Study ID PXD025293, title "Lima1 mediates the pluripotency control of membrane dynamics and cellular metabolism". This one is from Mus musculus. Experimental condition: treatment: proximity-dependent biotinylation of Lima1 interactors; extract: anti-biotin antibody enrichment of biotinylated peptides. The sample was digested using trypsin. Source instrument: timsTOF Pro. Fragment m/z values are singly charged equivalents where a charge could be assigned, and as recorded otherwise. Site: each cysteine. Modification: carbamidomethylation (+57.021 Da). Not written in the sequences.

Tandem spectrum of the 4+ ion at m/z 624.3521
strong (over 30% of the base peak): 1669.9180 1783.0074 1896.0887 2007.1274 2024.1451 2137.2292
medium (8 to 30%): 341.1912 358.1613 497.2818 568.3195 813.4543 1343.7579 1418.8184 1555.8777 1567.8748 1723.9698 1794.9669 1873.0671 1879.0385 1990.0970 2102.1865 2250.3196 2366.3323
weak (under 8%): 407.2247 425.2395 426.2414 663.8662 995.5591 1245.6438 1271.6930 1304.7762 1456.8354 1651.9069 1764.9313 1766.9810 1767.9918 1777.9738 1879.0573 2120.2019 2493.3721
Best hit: EDLIQIINHNLRPGLSLAGVGHK
Estimated probability: 99%
Calculated monoisotopic mass: 2493.3816 Da
Intensity explained: 70%
Bonds covered: 12 of 22
Precursor neutral mass: 2493.379 Da
What each peak is: 341.1912 y3+, 358.1613 b3+, 497.2818 y5+, 568.3195 y6+, 1304.7762 y13+, 1418.8184 y14+, 1555.8777 y15+, 1651.9069 y16-H2O+, 1669.9180 y16+, 1783.0074 y17+, 1879.0573 y18-NH3+, 1896.0887 y18+, 2007.1274 y19-NH3+, 2024.1451 y19+, 2120.2019 y20-NH3+, 2137.2292 y20+, 2250.3196 y21+